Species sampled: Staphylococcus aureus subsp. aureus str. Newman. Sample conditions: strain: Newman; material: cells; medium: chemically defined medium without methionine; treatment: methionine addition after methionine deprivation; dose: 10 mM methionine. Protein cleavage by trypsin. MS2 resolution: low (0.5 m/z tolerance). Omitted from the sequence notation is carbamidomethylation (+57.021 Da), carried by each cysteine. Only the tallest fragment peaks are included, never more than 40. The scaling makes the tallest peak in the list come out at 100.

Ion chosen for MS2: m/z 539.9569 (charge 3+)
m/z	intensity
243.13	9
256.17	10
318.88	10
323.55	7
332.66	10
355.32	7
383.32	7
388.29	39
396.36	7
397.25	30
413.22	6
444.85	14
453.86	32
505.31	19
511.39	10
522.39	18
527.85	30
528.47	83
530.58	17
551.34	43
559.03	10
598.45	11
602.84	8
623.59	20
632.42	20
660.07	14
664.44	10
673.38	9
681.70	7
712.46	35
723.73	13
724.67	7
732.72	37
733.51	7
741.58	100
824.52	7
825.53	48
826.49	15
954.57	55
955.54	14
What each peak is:
ion	m/z
y(2)	256.17
b(5)++	332.66
y(3)	355.32
b(6)-H2O++	388.29
b(6)++	397.25
y(7)++	413.22
b(7)-H2O++	444.85
b(7)++	453.86
b(4)	551.34
b(9)-H2O++	559.03
y(5)	598.45
y(10)++	602.84
b(10)-H2O++	623.59
b(10)++	632.42
y(11)++	660.07
b(5)	664.44
y(6)	712.46
b(12)++	732.72
y(12)++	741.58
y(7)	825.53
y(7) M+1	826.49
y(8)	954.57
y(8) M+1	955.54
Best candidate: K[Label:13C(6)15N(2)]YNHIELNNEVTK[Label:13C(6)15N(2)] 0.99
Modified residues: a heavy SILAC label on K1 and a heavy SILAC label on K13
Chemical formula: C58[13C]12H112N16[15N]4O23
Intensity explained: 69%
Bond coverage: 11 of 12
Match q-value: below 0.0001
Protein match: Ribonucleoside-diphosphate reductase (nrdE, A0A0H3KF30)
Location: 25-37
Species: Staphylococcus aureus
Measured neutral mass: 1616.849 Da
Order taken from the database: N9-E10